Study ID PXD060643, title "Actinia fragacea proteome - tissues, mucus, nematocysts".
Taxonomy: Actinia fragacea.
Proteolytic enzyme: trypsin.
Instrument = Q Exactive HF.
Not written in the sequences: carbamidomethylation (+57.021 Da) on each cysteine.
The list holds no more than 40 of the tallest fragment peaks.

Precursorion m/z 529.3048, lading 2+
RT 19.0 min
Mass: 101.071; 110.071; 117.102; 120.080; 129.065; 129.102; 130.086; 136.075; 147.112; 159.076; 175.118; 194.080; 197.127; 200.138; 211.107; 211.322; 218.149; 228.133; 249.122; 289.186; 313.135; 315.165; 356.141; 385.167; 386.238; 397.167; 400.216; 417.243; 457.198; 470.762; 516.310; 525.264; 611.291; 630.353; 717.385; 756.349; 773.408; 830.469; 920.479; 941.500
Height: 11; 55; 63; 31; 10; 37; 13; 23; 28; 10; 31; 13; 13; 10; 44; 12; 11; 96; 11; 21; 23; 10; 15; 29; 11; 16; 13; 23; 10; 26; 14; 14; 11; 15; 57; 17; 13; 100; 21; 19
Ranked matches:
- VQLSNVQAAK [almost certain, 99%]
Calculated monoisotopic mass: 1056.5928 Da; Error: +2.2 ppm; Share of listed intensity explained: 56%; Bond coverage: 8 of 9; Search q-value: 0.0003; Neutral mass: 1056.595 Da
Annotation:
- 830.469: y8
- 228.133: b2
- 717.385: y7
- 211.107: b2-NH3
- 129.102: y1-H2O
- 147.112: y1
- 470.762: y9-H2O++
- 417.243: y4
- 289.186: y3
- 941.500: y9-NH3
- 630.353: y6
- 516.310: y5
- 525.264: b5-NH3
- 130.086: y1-NH3
- 400.216: y4-NH3
- 101.071: imm(Q)
- 218.149: y2
- 315.165: internal LSN
- 200.138: a2